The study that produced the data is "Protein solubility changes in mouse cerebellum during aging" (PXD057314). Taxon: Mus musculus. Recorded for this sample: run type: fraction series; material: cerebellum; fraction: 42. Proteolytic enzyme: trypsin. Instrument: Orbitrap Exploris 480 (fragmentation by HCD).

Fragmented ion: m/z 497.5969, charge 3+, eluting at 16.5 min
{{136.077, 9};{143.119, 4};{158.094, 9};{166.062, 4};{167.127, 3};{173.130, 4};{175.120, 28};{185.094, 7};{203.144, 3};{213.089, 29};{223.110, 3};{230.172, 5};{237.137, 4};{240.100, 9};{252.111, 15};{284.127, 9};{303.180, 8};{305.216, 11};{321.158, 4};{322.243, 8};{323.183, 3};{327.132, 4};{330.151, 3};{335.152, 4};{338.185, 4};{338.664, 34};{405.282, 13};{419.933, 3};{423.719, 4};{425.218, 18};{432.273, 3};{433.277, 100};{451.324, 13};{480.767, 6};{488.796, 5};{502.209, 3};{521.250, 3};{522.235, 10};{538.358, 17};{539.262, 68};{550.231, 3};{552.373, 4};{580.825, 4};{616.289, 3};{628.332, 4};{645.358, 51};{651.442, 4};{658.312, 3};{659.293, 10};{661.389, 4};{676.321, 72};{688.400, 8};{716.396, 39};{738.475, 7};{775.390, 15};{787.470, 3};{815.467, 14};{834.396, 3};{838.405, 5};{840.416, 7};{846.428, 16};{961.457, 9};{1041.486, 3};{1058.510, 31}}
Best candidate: (tmtpro)-QPDAVHNSYR
P(correct): 99%
Alternatives: n/a
Modified residues: a TMTpro tag on the N-terminus | Chemical formula: C58[13C]7H100N18[15N]2O20 | Precursor mass error: +6.1 ppm | Matched intensity: 81% | Backbone bonds with an ion: 9 of 9 | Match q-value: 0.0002 | From protein: Oxysterol-binding protein-related protein 1 (Osbpl1a, Q91XL9) | Protein positions: 269-278 | Observed mass: 1489.769 Da | Order not fixed by the main ion series: none
Peaks accounted for: 175.120 (y1) | 338.185 (y2) | 425.218 (y3) | 539.262 (y4) | 676.321 (y5) | 338.664 (y5^2+) | 775.390 (y6) | 846.428 (y7) | 423.719 (y7^2+) | 961.457 (y8) | 1058.510 (y9) | 433.277 (b1) | 645.358 (b3) | 716.396 (b4) | 815.467 (b5) | 158.094 (y1-17) | 321.158 (y2-17) | 521.250 (y4-18) | 522.235 (y4-17) | 658.312 (y5-18) | 659.293 (y5-17) | 330.151 (y5-17^2+) | 1041.486 (y9-17) | 628.332 (b3-17) | 405.282 (a1) | 688.400 (a4) | 787.470 (a5) | 185.094 (int(PD-28)) | 213.089 (int(PD)) | 237.137 (int(VH)) | 252.111 (int(HN)) | 284.127 (int(PDA)) | 502.209 (int(HNSY)) | 136.077 (imm. Y) | 305.216 (cleaved tag)